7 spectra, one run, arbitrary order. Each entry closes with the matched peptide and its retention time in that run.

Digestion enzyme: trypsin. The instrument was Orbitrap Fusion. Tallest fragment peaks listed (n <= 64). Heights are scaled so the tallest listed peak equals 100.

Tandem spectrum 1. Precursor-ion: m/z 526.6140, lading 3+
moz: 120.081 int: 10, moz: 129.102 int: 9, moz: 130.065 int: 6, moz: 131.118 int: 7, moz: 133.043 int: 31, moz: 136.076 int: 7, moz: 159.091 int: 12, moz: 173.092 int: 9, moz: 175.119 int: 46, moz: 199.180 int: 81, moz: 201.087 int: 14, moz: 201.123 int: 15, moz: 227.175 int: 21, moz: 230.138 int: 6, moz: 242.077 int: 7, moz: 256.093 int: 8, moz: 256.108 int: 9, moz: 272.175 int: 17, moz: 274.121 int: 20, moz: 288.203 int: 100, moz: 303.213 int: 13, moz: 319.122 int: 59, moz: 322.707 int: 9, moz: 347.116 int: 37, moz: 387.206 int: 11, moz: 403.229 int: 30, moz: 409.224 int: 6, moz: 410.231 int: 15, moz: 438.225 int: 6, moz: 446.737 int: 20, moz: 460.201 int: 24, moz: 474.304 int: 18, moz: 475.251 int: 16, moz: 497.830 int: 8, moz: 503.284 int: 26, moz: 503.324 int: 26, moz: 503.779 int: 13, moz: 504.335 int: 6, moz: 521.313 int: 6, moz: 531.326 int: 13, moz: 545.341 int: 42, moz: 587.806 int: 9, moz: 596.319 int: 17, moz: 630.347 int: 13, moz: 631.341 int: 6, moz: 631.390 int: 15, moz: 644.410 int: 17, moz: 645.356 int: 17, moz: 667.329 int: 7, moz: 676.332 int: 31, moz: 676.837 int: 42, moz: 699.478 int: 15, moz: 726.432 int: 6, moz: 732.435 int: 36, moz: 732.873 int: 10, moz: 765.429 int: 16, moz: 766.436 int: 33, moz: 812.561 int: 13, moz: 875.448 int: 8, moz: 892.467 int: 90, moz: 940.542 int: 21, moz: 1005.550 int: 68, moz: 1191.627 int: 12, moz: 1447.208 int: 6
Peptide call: LLC(cam)WLC(cam)TQSLKR
Match probability: 99%
Annotated peaks: 892.467 is y7, 199.180 is a2, 1005.550 is y8, 319.122 is internal-C(cam)W-CO, 175.119 is y1, 676.837 is y10++ 13C, 347.116 is internal-C(cam)W, 732.435 is y6, 676.332 is y10++, 133.043 is imm C(cam), 503.284 is y8++, 503.324 is y4, 460.201 is internal-LC(cam)W, 227.175 is b2, 274.121 is internal-LC(cam), 446.737 is y7++, 596.319 is y9++, 631.390 is y5, 201.123 is internal-SL, 303.213 is y2, 159.091 is imm W, 1191.627 is y9, 387.206 is b3, 732.873 is y11++, 587.806 is y9-NH3++, 875.448 is y7-NH3, 667.329 is y10-H2O++, 438.225 is y7-NH3++
Recorded at 36.0 min

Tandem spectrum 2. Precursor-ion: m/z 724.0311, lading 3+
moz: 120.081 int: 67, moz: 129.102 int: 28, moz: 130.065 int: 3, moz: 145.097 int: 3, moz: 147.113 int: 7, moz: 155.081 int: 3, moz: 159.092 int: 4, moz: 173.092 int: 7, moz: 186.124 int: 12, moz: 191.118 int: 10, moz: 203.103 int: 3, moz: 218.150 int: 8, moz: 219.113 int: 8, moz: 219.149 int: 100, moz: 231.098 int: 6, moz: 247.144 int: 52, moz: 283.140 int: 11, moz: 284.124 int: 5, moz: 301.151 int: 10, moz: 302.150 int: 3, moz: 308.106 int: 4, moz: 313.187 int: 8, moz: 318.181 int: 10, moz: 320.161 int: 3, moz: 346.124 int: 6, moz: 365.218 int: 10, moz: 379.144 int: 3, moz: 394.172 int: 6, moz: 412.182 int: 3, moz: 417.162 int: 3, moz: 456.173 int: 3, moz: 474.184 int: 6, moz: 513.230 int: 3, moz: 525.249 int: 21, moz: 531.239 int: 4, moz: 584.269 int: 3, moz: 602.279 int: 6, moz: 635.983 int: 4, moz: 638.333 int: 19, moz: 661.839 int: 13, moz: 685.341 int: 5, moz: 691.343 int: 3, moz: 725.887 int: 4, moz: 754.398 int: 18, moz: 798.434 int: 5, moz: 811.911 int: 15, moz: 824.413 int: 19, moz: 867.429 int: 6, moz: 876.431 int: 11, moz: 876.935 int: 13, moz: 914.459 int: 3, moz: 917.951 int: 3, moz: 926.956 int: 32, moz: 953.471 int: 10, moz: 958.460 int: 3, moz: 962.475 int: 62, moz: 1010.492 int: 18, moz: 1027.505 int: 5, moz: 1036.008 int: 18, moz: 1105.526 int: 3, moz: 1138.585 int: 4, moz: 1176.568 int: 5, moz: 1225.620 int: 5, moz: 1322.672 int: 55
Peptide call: VFATEDGKPSKWWLC(cam)FAK
Match probability: 99%
Annotated peaks: 219.149 is a2, 120.081 is imm F, 962.475 is y16++, 1322.672 is y10, 247.144 is b2, 926.956 is y15++, 129.102 is y1-H2O, 525.249 is y4, 824.413 is y6, 638.333 is y5, 1036.008 is y17++, 754.398 is y12++, 1010.492 is y7, 811.911 is y13++, 876.935 is y14++ 13C, 661.839 is y10++, 186.124 is internal-GK, 876.431 is y14++, 365.218 is y3, 318.181 is b3, 191.118 is internal-FA-CO, 301.151 is internal-DGK, 953.471 is y16-H2O++, 313.187 is internal-KPS, 218.150 is y2, 219.113 is internal-FA, 147.113 is y1, 173.092 is internal-AT, 867.429 is y14-H2O++, 231.098 is internal-TE, 346.124 is internal-TED, 685.341 is internal-PSKWW, 1027.505 is y17-NH3++, 798.434 is internal-PSKWWL, 1225.620 is y9, 159.092 is imm W, 1138.585 is y8, 308.106 is internal-C(cam)F, 725.887 is y11++, 417.162 is internal-ATED, 145.097 is internal-AT-CO, 155.081 is internal-AT-H2O, 203.103 is internal-TE-CO, 379.144 is internal-C(cam)FA, 320.161 is internal-FAT, 917.951 is y15-H2O++, 302.150 is internal-FAT-H2O
Recorded at 37.0 min

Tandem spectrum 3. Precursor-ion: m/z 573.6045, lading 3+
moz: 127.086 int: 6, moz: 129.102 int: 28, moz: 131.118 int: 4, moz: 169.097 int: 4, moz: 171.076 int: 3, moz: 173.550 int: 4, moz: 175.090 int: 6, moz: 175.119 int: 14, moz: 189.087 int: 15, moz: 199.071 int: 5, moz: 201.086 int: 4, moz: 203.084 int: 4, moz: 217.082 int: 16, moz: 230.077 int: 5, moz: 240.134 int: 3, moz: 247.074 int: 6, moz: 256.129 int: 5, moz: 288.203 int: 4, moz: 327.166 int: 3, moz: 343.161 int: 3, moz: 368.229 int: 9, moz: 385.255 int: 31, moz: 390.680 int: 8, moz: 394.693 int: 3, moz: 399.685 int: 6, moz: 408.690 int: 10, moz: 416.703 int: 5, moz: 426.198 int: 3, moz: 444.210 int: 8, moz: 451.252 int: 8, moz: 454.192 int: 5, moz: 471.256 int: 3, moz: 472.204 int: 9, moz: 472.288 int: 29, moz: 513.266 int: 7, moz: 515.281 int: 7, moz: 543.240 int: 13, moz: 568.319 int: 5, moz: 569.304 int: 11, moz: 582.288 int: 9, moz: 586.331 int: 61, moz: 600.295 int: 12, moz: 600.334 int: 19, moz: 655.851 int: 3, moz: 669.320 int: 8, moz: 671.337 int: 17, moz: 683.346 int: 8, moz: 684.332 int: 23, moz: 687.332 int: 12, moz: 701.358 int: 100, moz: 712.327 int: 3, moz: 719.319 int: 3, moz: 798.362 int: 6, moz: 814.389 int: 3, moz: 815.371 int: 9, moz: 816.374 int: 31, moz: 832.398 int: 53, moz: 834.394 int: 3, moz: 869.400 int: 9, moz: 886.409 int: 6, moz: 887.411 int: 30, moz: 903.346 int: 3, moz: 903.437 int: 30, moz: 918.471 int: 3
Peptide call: SEKPASSEAMDNSPIR
Match probability: 99%
Annotated peaks: 701.358 is y6, 586.331 is y5, 832.398 is y7, 816.374 is b8, 385.255 is y3, 887.411 is b9, 903.437 is y8, 472.288 is y4, 684.332 is y6-NH3, 217.082 is b2, 189.087 is a2, 175.119 is y1, 543.240 is internal-PASSEA, 687.332 is b7, 600.295 is b6, 569.304 is y5-NH3, 408.690 is b8++, 869.400 is b9-H2O, 368.229 is y3-NH3, 815.371 is y7-NH3, 472.204 is internal-PASSE, 582.288 is b6-H2O, 683.346 is y6-H2O, 444.210 is b9++, 669.320 is b7-H2O, 513.266 is b5, 175.090 is internal-AM-CO, 399.685 is b8-H2O++, 886.409 is y8-NH3, 798.362 is b8-H2O, 247.074 is internal-MD, 256.129 is internal-PAS, 199.071 is b2-H2O, 568.319 is y5-H2O, 416.703 is y7++, 230.077 is internal-DN, 201.086 is internal-EA, 203.084 is internal-AM, 169.097 is internal-PA, 288.203 is y2, 343.161 is internal-PASS, 814.389 is y7-H2O, 327.166 is b3-H2O
Recorded at 27.1 min

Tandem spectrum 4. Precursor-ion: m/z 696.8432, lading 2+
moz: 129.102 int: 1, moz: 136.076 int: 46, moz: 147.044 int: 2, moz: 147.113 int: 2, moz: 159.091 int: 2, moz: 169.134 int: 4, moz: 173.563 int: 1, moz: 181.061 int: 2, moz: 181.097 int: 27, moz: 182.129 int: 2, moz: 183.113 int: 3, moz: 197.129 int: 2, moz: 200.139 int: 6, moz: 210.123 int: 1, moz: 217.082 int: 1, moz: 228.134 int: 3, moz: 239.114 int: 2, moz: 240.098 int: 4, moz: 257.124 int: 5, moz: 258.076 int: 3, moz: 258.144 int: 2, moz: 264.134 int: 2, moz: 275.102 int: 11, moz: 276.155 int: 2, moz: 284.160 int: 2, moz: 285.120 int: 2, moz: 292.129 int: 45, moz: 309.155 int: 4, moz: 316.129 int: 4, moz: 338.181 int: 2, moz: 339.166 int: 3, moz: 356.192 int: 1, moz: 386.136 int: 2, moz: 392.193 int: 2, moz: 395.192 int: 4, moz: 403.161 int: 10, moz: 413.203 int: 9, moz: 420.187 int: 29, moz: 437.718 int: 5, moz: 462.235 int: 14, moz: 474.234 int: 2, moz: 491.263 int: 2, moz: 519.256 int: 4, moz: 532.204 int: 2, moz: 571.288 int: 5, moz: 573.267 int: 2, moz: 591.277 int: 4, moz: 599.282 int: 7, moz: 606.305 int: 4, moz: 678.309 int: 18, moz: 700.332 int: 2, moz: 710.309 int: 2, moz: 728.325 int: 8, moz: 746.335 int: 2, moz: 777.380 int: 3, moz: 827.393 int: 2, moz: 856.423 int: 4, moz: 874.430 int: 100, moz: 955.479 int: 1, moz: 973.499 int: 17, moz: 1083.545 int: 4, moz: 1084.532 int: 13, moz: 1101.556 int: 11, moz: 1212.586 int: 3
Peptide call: YQQVPVSEWEK
Match probability: 99%
Annotated peaks: 874.430 is y7, 136.076 is imm Y, 292.129 is b2, 420.187 is b3, 678.309 is y5, 973.499 is y8, 462.235 is y3, 1084.532 is y9-NH3, 1101.556 is y9, 275.102 is b2-NH3, 403.161 is b3-NH3, 413.203 is internal-PVSE, 728.325 is internal-PVSEWE, 599.282 is b5-NH3, 200.139 is internal-QV-CO, 257.124 is internal-QQ, 437.718 is y7++, 606.305 is y10-H2O++, 591.277 is y4, 169.134 is internal-VP-CO, 519.256 is b4, 856.423 is y7-H2O, 1083.545 is y9-H2O, 316.129 is internal-EW, 228.134 is internal-QV, 1212.586 is y10-NH3, 777.380 is y6, 284.160 is internal-PVS, 264.134 is a2, 491.263 is a4, 532.204 is internal-SEWE, 197.129 is internal-VP, 276.155 is y2, 159.091 is imm W, 147.113 is y1, 258.144 is y2-H2O, 392.193 is a3, 573.267 is y4-H2O, 356.192 is internal-QQV, 217.082 is internal-SE, 129.102 is y1-H2O
Recorded at 33.0 min

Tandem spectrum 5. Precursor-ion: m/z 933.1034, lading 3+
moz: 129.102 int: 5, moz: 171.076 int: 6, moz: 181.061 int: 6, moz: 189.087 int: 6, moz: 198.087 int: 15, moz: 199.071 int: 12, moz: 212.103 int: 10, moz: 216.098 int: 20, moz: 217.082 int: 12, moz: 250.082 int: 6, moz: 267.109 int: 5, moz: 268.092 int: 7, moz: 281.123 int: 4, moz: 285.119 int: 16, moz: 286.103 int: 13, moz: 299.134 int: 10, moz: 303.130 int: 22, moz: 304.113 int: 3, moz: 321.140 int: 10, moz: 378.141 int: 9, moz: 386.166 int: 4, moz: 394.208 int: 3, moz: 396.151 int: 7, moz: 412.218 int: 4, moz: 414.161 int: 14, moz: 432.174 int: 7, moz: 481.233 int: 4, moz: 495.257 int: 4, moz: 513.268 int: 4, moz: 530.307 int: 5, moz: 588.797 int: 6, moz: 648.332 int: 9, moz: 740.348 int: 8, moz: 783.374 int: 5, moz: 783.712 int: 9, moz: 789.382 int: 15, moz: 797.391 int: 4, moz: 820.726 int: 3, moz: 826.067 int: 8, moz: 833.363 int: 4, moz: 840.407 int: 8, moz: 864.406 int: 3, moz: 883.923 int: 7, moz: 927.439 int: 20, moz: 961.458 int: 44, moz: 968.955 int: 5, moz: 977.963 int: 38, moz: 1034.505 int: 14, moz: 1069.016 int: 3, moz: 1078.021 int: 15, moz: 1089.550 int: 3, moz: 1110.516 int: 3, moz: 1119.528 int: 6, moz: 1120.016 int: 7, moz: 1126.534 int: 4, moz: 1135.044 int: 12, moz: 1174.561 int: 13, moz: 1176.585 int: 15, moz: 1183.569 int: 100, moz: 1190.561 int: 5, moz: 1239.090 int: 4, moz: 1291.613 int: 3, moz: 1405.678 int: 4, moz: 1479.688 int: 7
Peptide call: ESSQPNSLTSSSISTDSKPSESREEK
Match probability: 99%
Annotated peaks: 1183.569 is y22++, 961.458 is y8, 977.963 is y18++, 303.130 is internal-SSQ, 927.439 is y17++, 216.098 is internal-SQ, 285.119 is internal-SSQ-H2O, 198.087 is internal-SQ-H2O, 1078.021 is y20++, 1176.585 is y10, 414.161 is b4-H2O, 1034.505 is y19++, 1174.561 is y22-H2O++, 286.103 is b3-H2O, 1135.044 is y21++, 199.071 is b2-H2O, 217.082 is b2, 212.103 is internal-PN, 299.134 is internal-PNS, 648.332 is y5, 840.407 is y15++, 740.348 is y13++, 432.174 is b4, 1479.688 is y13, 883.923 is y16++, 189.087 is a2, 588.797 is y10++, 129.102 is y1-H2O, 968.955 is y18-H2O++, 513.268 is internal-PNSLT, 281.123 is internal-PNS-H2O, 481.233 is y8++, 1126.534 is y21-NH3++, 412.218 is internal-PNSL, 1239.090 is y23-NH3++, 1291.613 is y11, 1069.016 is y20-H2O++, 304.113 is b3, 1089.550 is y9, 864.406 is y7
Recorded at 26.2 min

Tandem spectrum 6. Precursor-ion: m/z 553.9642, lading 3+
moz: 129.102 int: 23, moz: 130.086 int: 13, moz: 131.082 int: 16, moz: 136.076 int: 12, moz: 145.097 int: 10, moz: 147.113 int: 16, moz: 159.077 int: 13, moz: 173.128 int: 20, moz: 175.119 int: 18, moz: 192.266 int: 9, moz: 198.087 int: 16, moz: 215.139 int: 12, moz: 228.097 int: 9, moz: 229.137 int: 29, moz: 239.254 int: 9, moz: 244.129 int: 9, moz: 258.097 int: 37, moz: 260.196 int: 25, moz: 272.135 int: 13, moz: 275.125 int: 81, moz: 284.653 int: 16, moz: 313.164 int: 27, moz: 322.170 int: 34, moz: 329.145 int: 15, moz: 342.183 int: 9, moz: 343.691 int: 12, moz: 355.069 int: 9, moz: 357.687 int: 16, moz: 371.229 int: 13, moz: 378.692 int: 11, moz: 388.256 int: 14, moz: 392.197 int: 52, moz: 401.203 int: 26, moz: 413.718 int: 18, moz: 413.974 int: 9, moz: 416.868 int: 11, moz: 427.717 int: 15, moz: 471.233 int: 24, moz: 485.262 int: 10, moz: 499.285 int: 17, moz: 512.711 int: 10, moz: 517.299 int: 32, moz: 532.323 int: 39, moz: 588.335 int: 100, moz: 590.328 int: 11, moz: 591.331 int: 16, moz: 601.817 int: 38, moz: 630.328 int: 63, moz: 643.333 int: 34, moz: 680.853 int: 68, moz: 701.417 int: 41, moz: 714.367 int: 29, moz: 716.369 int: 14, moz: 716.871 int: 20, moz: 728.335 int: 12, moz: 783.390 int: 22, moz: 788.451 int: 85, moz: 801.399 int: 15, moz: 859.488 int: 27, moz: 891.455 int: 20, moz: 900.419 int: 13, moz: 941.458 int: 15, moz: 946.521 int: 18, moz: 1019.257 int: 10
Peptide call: HHPLTGASASLAEQLK
Match probability: 99%
Annotated peaks: 588.335 is y5, 788.451 is y7, 275.125 is b2, 392.197 is b8-H2O++, 701.417 is y6, 643.333 is b6, 322.170 is b6++, 517.299 is y4, 714.367 is b7, 859.488 is y8, 313.164 is b6-H2O++, 401.203 is b8++, 260.196 is y2, 471.233 is b10-H2O++, 129.102 is y1-H2O, 783.390 is b8-H2O, 946.521 is y9, 499.285 is y4-H2O, 131.082 is internal-TG-CO, 147.113 is y1, 284.653 is b5-H2O++, 357.687 is b7++, 801.399 is b8, 427.717 is b9-H2O++, 941.458 is b10-H2O, 329.145 is internal-AEQ, 388.256 is y3, 371.229 is y3-NH3, 130.086 is y1-NH3, 159.077 is internal-TG, 215.139 is internal-LT, 485.262 is b4
Recorded at 29.2 min

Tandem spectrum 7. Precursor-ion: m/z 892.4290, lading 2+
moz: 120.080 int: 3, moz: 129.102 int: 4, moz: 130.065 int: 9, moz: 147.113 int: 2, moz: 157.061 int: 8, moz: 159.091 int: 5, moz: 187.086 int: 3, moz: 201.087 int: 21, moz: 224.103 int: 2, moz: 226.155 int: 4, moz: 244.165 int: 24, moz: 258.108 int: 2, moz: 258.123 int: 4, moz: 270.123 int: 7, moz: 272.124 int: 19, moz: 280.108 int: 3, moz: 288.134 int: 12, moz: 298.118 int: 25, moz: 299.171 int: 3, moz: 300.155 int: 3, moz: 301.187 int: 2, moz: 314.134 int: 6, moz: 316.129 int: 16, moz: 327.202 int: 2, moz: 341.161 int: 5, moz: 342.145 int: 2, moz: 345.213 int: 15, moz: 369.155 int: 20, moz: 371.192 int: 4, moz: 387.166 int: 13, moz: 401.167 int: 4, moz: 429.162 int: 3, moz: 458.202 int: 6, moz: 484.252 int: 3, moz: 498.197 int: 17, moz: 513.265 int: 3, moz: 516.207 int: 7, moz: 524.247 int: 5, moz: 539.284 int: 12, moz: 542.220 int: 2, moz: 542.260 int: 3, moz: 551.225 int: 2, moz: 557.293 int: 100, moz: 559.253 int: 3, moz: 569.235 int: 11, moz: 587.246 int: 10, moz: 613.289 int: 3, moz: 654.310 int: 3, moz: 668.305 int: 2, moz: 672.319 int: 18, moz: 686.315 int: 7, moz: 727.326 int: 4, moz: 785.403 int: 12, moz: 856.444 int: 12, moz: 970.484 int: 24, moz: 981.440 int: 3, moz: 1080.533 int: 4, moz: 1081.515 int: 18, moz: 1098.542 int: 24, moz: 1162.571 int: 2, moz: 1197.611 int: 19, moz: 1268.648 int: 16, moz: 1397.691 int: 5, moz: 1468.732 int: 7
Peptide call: EWAEAVQNALDPDTPK
Match probability: 99%
Annotated peaks: 557.293 is y5, 298.118 is b2-H2O, 244.165 is y2, 970.484 is y9, 1098.542 is y10, 201.087 is internal-AE, 369.155 is b3-H2O, 272.124 is internal-AEA, 1197.611 is y11, 1081.515 is y10-NH3, 672.319 is y6, 498.197 is b4-H2O, 1268.648 is y12, 316.129 is b2, 345.213 is y3, 387.166 is b3, 288.134 is a2, 539.284 is y5-H2O, 856.444 is y8, 785.403 is y7, 569.235 is b5-H2O, 587.246 is b5, 516.207 is b4, 686.315 is b6, 1468.732 is y14, 458.202 is internal-WAEA, 314.134 is internal-PDT, 1397.691 is y13, 159.091 is imm W, 226.155 is y2-H2O, 129.102 is y1-H2O, 1080.533 is y10-H2O, 371.192 is internal-AEAV, 258.123 is internal-WA, 300.155 is internal-EAV, 559.253 is a5, 981.440 is b9-H2O, 299.171 is internal-AVQ, 429.162 is internal-DPDT, 654.310 is y6-H2O, 327.202 is y3-H2O, 147.113 is y1, 668.305 is b6-H2O
Recorded at 39.8 min